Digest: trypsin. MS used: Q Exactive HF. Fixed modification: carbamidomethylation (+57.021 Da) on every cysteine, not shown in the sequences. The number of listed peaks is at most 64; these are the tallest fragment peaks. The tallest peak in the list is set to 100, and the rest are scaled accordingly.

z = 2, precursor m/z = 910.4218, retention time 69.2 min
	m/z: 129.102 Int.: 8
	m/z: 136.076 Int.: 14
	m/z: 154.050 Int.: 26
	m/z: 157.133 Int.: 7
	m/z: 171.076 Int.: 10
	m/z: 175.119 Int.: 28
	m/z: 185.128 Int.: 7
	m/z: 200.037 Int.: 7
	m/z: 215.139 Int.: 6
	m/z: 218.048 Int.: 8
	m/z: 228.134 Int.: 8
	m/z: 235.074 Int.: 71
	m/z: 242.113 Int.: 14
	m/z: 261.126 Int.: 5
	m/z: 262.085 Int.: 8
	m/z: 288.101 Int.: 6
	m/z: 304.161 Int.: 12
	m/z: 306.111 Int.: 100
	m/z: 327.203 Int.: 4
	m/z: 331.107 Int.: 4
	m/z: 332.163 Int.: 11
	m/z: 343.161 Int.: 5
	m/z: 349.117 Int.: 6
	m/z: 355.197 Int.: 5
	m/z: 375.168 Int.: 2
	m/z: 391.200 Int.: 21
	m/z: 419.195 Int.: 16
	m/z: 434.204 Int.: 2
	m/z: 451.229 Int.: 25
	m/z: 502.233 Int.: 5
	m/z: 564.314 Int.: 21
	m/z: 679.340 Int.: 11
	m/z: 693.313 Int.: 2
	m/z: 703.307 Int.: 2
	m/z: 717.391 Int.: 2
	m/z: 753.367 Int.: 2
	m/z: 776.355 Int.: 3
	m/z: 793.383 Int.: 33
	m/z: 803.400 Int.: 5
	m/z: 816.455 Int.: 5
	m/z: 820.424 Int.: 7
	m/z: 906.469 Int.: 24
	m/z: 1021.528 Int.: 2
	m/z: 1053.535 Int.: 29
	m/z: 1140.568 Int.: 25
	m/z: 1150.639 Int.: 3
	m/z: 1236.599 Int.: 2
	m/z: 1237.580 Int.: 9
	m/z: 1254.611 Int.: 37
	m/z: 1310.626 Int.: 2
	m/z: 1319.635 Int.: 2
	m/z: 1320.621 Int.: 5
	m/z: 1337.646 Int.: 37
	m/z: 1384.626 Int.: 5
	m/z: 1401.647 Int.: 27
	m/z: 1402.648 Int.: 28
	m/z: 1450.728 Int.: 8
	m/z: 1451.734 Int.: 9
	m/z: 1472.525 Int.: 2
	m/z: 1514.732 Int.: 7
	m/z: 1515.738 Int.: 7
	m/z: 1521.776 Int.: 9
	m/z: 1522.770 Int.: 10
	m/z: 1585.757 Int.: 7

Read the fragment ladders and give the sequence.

The precursor ion (m/z 910.4218, charge 2+) has a neutral mass of 1818.829 Da.

Reading from the C-terminal end, the y series starts at water plus a proton (19.018):
y1 175.119: +156.101 = R
y2 304.161: +129.042 = E
y3 451.229: +147.068 = F
y4 564.314: +113.085 = L/I
y5 679.340: +115.026 = D
y6 793.383: +114.043 = N
y7 906.469: +113.086 = L/I
y8 1053.535: +147.066 = F
y9 1140.568: +87.033 = S
y10 1254.611: +114.043 = N
y11 1401.647: +147.036 = M(+15.99)
y12 1514.732: +113.085 = L/I
Intact peptide (MH+) less the final y ion: 305.10 = a stretch that the mass alone does not identify

For the b series, read from the N-terminus and start from a proton (1.007):
b ion 306.111: +305.104 = a stretch that the mass alone does not identify
b ion 419.195: +113.084 = L/I

What the steps support is (305.104 Da)LM[Oxidation]NSFLNDLFER; they leave the rest open. Read L as L or I.

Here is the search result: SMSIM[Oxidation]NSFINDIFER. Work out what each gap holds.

Gap 305.104 -> SMS (305.105)
The whole peptide comes to 1818.828 Da, against 1818.829 measured.

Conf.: 99%
Assigned peaks: 175.119 is y_1; 304.161 is y_2; 451.229 is y_3; 564.314 is y_4; 679.340 is y_5; 793.383 is y_6; 906.469 is y_7; 1053.535 is y_8; 1140.568 is y_9; 1254.611 is y_10; 1401.647 is y_11; 1514.732 is y_12; 306.111 is b_3; 419.195 is b_4; 434.204 is y_3-NH3; 776.355 is y_6-NH3; 1236.599 is y_10-H2O; 1237.580 is y_10-NH3; 1337.646 is y_11-CH4SO; 1384.626 is y_11-NH3; 1450.728 is y_12-CH4SO; 288.101 is b_3-H2O; 502.233 is b_5-CH4SO; 703.307 is b_7-CH4SO; 391.200 is a_4; 228.134 is internal IN; 261.126 is internal IM[Oxidation]; 262.085 is internal M[Oxidation]N; 331.107 is internal M[Oxidation]NS-H2O; 332.163 is internal MSI; 343.161 is internal IND; 349.117 is internal M[Oxidation]NS; 375.168 is internal IM[Oxidation]N; 1402.648 is y_11 isotope; 1451.734 is y_12-CH4SO isotope; 1515.738 is y_12 isotope